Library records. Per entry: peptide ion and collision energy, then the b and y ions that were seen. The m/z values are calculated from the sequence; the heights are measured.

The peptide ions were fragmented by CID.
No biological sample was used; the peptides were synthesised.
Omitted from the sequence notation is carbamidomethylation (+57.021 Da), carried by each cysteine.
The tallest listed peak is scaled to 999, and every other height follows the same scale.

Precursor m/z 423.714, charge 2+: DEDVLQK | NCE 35
147.113	80	y1
244.166	20	y4++
245.077	400	b2
275.171	80	y2
360.104	110	b3
366.200	40	y6++
388.255	220	y3
459.172	110	b4
487.324	100	y4
572.256	80	b5
602.351	999	y5
700.315	120	b6

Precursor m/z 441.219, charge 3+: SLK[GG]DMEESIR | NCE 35
175.119	40	y1
201.123	130	b2
252.642	20	y4++
288.203	40	y2
317.164	20	y5++
345.168	30	b5++
375.235	170	y3
382.684	30	y6++
409.689	130	b6++
474.211	60	b7++
504.278	250	y4
517.727	20	b8++
558.288	30	b4
561.266	999	y8++
617.808	40	y9++
633.320	80	y5
689.329	30	b5
818.371	20	b6

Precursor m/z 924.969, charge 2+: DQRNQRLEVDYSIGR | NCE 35
570.299	40	b9++
595.320	519	y5
627.813	70	b10++
710.347	20	y6
725.376	20	y12++
803.426	20	y13++
809.415	50	y7
837.913	300	b14++
867.456	999	y14++
1040.523	20	b8
1051.542	20	y9
1139.592	60	b9
1254.619	190	b10

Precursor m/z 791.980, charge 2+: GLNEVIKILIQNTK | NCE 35
248.160	30	y2
285.156	50	b3
362.203	170	y3
414.198	140	b4
415.261	20	y7++
479.308	60	y8++
490.262	240	y4
490.811	40	b9++
513.267	310	b5
535.850	10	y9++
585.384	110	y10++
603.346	679	y5
611.382	10	b11++
626.351	270	b6
649.906	120	y11++
668.403	20	b12++
706.927	350	y12++
716.430	849	y6
718.927	40	b13++
754.446	60	b7
763.469	110	y13++
829.514	849	y7
867.530	569	b8
957.609	999	y8
980.614	500	b9
1070.693	949	y9
1093.698	340	b10
1169.762	270	y10
1221.757	160	b11
1298.804	50	y11
1335.799	60	b12
1412.847	20	y12
1436.847	50	b13

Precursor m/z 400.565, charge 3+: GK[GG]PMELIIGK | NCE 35
147.113	40	y1
199.113	140	b3++
204.134	230	y2
215.655	150	y4++
264.634	40	b4++
272.197	430	y5++
300.167	450	b2
317.218	999	y3
329.155	539	b5++
336.718	40	y6++
385.697	909	b6++
430.302	849	y4
442.239	789	b7++
450.765	939	y8++
498.781	260	b8++
527.292	40	b9++
528.260	90	b4
543.386	659	y5
571.834	20	y9++
657.302	340	b5
672.429	160	y6
770.387	290	b6
883.471	40	b7

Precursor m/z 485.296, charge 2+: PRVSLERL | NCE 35
220.634	10	b4++
254.161	370	b2
288.203	579	y2
341.698	60	b6++
353.230	100	b3
417.246	60	y3
419.748	889	b7++
436.769	200	y7++
440.262	90	b4
530.330	50	y4
553.346	400	b5
617.362	240	y5
682.388	999	b6
716.430	749	y6
838.489	50	b7

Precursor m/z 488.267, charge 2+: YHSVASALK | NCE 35
147.113	10	y1
260.197	10	y2
301.130	679	b2
388.162	50	b3
406.735	330	y8++
418.266	20	y4
588.372	120	y6
675.404	999	y7
716.336	20	b7
812.462	30	y8
829.420	50	b8

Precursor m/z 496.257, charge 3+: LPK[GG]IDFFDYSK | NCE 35
211.144	30	b2
234.145	40	y2
256.621	20	y4++
283.687	30	b4++
330.155	440	y5++
341.200	290	b5++
397.208	290	y3
403.690	599	y6++
414.734	470	b6++
453.282	60	b3
461.203	100	y7++
488.269	270	b7++
512.235	999	y4
517.745	20	y8++
545.782	140	b8++
566.366	180	b4
627.314	30	b9++
638.814	200	y9++
659.304	859	y5
670.830	20	b10++
681.393	340	b5
687.340	689	y10++
806.372	230	y6
828.461	240	b6
921.399	70	y7

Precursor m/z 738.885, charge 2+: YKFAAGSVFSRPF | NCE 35
263.139	90	y2
292.166	170	b2
363.184	10	b7++
376.708	10	y6++
419.240	70	y3
420.224	10	y7++
439.234	190	b3
484.253	10	y9++
486.253	10	b9++
506.272	170	y4
510.271	150	b4
529.769	20	b10++
581.308	270	b5
593.306	20	y11++
607.819	180	b11++
638.330	160	b6
653.341	360	y5
656.346	320	b12++
657.354	240	y12++
725.362	50	b7
752.409	180	y6
824.430	190	b8
839.441	230	y7
896.462	869	y8
967.500	529	y9
971.499	120	b9
1038.537	569	y10
1058.531	70	b10
1185.605	999	y11
1214.632	310	b11